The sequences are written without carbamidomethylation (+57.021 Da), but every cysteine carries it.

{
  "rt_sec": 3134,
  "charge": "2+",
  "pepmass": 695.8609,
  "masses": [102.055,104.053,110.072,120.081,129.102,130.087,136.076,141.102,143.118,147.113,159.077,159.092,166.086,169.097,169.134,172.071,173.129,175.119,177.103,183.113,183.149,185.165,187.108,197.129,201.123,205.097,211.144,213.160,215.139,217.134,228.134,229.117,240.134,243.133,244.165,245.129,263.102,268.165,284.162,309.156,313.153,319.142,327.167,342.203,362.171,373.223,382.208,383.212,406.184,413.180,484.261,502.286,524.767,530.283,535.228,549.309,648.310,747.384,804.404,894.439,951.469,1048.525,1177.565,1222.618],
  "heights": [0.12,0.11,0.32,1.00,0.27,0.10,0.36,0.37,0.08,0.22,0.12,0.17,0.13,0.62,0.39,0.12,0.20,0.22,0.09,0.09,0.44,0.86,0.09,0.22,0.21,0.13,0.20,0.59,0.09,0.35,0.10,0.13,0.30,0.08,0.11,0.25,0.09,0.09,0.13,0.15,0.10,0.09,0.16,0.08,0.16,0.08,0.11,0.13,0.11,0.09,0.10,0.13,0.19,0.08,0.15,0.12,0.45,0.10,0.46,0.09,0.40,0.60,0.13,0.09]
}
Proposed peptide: PAASLGDMVMATVK (high, 90%)
PTMs: none; Chemical formula: C59H103N15O19S2; Monoisotopic mass: 1389.6996 Da; Precursor mass error: +5.5 ppm; Bonds covered: 7 of 13; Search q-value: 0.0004; Taxon: Saccharomyces cerevisiae; Neutral mass: 1389.707 Da; Order not fixed by the main ion series: P1-A2, D7-V9, M10-V13
Marked peaks: 104.053 -> imm(M) | 129.102 -> y1-H2O+ | 130.087 -> y1-NH3+ | 141.102 -> a2+ | 147.113 -> y1+ | 169.097 -> b2+ | 240.134 -> b3+ | 309.156 -> b4-H2O+ | 327.167 -> b4+ | 549.309 -> y5+ | 894.439 -> y8+ | 951.469 -> y9+ | 1222.618 -> y12+

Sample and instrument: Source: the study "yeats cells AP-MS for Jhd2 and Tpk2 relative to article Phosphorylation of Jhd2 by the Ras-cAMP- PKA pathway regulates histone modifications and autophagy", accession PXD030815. Organism: Saccharomyces cerevisiae. Digestion was done with trypsin. Recorded with HCD fragmentation (instrument: Q Exactive HF).